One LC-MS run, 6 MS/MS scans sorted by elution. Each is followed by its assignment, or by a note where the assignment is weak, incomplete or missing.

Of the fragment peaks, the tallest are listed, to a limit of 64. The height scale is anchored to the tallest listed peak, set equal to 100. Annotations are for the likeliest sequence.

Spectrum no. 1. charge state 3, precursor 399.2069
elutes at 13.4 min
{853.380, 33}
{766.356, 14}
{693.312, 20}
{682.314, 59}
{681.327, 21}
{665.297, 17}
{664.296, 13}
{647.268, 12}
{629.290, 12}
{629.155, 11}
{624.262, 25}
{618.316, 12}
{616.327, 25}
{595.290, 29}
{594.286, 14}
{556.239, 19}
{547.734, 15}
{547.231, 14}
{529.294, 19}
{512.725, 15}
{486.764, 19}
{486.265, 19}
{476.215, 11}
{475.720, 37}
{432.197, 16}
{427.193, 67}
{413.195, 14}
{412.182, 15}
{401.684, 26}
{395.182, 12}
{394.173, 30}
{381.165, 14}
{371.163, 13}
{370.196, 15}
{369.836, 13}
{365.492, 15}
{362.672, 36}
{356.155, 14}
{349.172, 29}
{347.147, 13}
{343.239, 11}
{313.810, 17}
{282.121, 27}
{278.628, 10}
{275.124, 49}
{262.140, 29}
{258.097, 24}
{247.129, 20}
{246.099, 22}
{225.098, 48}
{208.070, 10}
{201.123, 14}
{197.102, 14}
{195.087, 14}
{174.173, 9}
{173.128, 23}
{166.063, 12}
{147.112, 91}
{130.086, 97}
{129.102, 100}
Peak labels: y1-H2O = 129.102 | y1-NH3 = 130.086 | y1 = 147.112 | a2 = 197.102 | b2 = 225.098 | b6++ = 362.672 | y9+++ = 370.196 | b7++ = 427.193 | b8++ = 475.720 | y8++ = 486.265 | y8++ 13C = 486.764 | b7 = 853.380
Peptide candidates: {"SHIRDDEPVK": 0.80, "something unlisted": 0.20}

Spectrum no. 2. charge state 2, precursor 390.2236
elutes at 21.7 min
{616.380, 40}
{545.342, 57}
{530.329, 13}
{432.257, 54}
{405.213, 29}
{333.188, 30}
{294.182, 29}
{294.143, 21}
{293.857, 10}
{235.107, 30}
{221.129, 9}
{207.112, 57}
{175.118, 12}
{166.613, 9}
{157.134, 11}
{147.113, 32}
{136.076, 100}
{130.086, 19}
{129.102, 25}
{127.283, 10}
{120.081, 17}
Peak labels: imm(Y) = 136.076 | y1 = 175.118 | a2 = 207.112 | b2 = 235.107 | y3 = 333.188 | y4 = 432.257 | y5 = 545.342 | y6 = 616.380
Peptide candidates: {"YAIVTGR": 0.90}
Calculated mass: 778.4337 Da; Intensity explained: 62%; Bonds covered: 5 of 6

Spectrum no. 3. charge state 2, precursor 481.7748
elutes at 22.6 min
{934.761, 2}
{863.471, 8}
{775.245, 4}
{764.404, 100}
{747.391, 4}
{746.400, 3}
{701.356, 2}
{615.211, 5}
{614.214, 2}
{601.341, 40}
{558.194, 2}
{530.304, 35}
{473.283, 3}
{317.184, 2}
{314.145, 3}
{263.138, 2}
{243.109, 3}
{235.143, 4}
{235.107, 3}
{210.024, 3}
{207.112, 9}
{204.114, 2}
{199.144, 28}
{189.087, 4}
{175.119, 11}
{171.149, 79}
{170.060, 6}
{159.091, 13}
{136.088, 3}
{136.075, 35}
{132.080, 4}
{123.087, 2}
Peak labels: imm(Y) = 136.075 | a2 = 171.149 | y1 = 175.119 | b2 = 199.144 | int. YA-CO = 207.112 | int. YA = 235.107 | int. VY-CO = 235.143 | int. AGN = 243.109 | int. VY = 263.138 | int. AGNA = 314.145 | y4 = 473.283 | y5 = 530.304 | y6 = 601.341 | y7 = 764.404 | y8 = 863.471
Peptide candidates: {"VVYAGNALR": 0.99}
Calculated mass: 961.5345 Da; Intensity explained: 86%; Bonds covered: 6 of 8

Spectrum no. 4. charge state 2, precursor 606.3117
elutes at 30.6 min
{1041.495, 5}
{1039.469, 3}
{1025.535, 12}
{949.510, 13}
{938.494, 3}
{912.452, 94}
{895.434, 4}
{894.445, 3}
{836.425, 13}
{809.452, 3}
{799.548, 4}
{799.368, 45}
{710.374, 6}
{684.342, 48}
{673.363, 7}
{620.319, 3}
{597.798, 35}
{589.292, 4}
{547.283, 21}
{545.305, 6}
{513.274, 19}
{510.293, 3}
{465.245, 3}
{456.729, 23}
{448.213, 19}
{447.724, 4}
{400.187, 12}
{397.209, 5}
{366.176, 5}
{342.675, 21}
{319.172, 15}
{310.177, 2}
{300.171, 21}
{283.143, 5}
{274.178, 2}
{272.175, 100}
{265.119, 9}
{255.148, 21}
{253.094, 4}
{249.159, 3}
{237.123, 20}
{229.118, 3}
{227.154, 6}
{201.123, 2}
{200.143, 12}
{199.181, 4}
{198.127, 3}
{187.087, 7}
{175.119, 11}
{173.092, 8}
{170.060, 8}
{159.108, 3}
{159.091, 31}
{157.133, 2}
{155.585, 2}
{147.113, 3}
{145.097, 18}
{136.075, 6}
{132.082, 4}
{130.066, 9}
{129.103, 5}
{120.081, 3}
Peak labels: imm(W) = 159.091 | y1 = 175.119 | int. LD-CO = 201.123 | int. LD = 229.118 | int. DH = 253.094 | a2 = 272.175 | b2 = 300.171 | y3 = 319.172 | y6++ = 342.675 | int. LDH = 366.176 | y7++ = 400.187 | y8-H2O++ = 447.724 | y4 = 448.213 | y8++ = 456.729 | int. LDHV = 465.245 | y9++ = 513.274 | y5 = 547.283 | precursor-NH3++ = 597.798 | y6 = 684.342 | y7 = 799.368 | y8-H2O = 894.445 | y8-NH3 = 895.434 | y8 = 912.452 | y9 = 1025.535
Peptide candidates: {"WILDHVEGSR": 0.99}
Calculated mass: 1210.6095 Da; Intensity explained: 70%; Bonds covered: 8 of 9

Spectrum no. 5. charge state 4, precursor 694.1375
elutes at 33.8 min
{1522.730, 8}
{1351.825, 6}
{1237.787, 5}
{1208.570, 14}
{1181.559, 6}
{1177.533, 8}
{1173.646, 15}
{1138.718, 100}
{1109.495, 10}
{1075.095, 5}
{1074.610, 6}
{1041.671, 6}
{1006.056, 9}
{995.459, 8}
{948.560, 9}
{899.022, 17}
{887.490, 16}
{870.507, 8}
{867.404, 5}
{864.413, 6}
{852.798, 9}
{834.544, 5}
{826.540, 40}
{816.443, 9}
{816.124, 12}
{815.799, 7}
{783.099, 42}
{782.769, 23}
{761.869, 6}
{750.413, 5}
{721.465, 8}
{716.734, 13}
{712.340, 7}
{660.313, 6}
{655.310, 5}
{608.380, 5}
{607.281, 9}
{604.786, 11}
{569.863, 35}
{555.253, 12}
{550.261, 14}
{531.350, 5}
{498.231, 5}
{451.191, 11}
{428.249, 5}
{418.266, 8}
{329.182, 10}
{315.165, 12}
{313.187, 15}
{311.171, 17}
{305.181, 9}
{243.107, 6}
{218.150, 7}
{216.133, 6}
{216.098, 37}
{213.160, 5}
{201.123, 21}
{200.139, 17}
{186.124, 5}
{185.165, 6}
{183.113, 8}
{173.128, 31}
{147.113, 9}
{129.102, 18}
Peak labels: y1-H2O = 129.102 | y1 = 147.113 | a2 = 173.128 | b2-H2O = 183.113 | int. VI-CO = 185.165 | y2-H2O = 200.139 | b2 = 201.123 | int. VI = 213.160 | int. SQ = 216.098 | int. SK = 216.133 | y2 = 218.150 | int. QN = 243.107 | y3 = 305.181 | b3-H2O = 311.171 | int. PSK = 313.187 | int. SQV = 315.165 | b3 = 329.182 | y4 = 418.266 | b4 = 428.249 | int. PTHD = 451.191 | y5 = 531.350 | int. PTHDV = 550.261 | y11++ = 569.863 | int. PTHDVG = 607.281 | int. PSKPVV = 608.380 | y20+++ = 716.734 | y21+++ = 750.413 | y22+++ = 782.769 | y22+++ 13C = 783.099 | y23+++ = 815.799 | y8 = 826.540 | b24+++ = 852.798 | y16++ = 870.507 | y25+++ = 887.490 | y17++ = 899.022 | y18++ = 948.560 | y19++ = 1006.056 | y10 = 1041.671 | y11 = 1138.718 | y22++ = 1173.646 | y12 = 1237.787 | y13 = 1351.825
Peptide candidates: {"ISQVPTHDVGPYQNVPSKPVVILSAK": 0.99}
Calculated mass: 2772.5174 Da; Intensity explained: 80%; Bonds covered: 20 of 25

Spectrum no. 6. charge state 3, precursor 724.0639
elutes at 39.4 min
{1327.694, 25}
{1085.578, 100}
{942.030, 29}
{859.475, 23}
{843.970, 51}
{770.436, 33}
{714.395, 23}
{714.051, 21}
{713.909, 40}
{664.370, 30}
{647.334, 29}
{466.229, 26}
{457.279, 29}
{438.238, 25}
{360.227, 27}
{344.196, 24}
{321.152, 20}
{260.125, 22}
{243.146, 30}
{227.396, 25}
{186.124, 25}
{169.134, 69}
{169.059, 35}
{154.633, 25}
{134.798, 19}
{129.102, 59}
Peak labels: y1-H2O = 129.102 | b2-H2O = 169.059 | int. GK = 186.124 | int. GGK = 243.146 | a3 = 260.125 | int. PVF = 344.196 | int. VFL = 360.227 | int. PVFL = 457.279 | b5-H2O = 466.229 | y6 = 647.334 | y13++ = 664.370 | y14++ = 713.909 | y15++ = 770.436 | y16++ = 843.970 | y8 = 859.475 | y18++ = 942.030 | b11 = 1085.578 | y13 = 1327.694
Peptide candidates: {"EGTPVFLVGGKPEVLAQTEAK": 0.90}
Calculated mass: 2169.1681 Da; Intensity explained: 74%; Bonds covered: 8 of 20

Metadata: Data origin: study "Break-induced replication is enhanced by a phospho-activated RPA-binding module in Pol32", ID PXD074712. Species in the dataset: Escherichia coli and Saccharomyces cerevisiae. Sample conditions: material: recombinant Trx-Pol32 RBM (aa 248-264) fusion protein expressed in E. coli; treatment: in vitro kinase reaction with TAP-tagged Rim11. Digestion of the proteins employed trypsin. Mass spectrometer: Orbitrap Exploris 480. Fragmentation method: HCD.